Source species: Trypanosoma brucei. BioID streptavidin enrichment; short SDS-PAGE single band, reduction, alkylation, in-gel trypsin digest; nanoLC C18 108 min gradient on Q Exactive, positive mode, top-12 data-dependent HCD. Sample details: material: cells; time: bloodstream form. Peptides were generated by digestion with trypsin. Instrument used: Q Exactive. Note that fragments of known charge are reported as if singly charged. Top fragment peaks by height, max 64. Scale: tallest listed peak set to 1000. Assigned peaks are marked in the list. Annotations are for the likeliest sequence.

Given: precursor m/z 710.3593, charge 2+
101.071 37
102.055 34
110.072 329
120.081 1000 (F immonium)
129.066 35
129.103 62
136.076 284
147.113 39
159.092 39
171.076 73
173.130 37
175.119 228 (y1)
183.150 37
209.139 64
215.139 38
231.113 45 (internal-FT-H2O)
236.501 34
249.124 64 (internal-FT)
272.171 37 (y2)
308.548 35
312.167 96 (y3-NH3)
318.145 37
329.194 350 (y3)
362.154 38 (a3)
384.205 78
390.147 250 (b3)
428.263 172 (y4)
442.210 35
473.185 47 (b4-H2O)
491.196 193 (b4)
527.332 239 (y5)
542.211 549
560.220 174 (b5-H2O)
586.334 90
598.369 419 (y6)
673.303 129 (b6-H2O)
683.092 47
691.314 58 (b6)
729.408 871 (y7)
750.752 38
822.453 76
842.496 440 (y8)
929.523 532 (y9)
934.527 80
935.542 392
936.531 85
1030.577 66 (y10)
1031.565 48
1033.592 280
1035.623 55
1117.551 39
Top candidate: C(+39.99)VFTSLMAVVGPR
Estimated confidence: 0.70
Not ruled out: another sequence or form 0.30
Precursor neutral mass: 1418.704 Da